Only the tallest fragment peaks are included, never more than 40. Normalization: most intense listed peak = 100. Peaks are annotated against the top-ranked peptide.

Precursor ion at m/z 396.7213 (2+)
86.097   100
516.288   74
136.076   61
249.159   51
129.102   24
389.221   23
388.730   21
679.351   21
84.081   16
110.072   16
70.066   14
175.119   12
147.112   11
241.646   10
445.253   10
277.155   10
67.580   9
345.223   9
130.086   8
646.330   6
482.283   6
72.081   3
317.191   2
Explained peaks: 175.119 (y1), 317.191 (y3), 445.253 (y4), 516.288 (y5), 679.351 (y6), 277.155 (b2), 249.159 (a2), 86.097 (imm. L/I), 136.076 (imm. Y)
Matches:
  LYAQAAR, almost certain
Modified residues: none
Elemental formula: C35H57N11O10
Monoisotopic mass: 791.4290 Da
Precursor mass error: -1.2 ppm
Cleavages seen: 5 of 6
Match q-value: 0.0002
Species: Pseudomonas putida
Measured neutral mass: 791.428 Da
Residues whose order the peaks leave open: none

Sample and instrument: Species sampled: Pseudomonas putida KT2440. The sample: strain: PaW85 (KT2440 isogenic); material: whole cells; genotype: rluA deletion; medium: M9 glucose + casamino acids; time: mid-log phase. Digestion: trypsin. The peptides were measured on LTQ Orbitrap XL.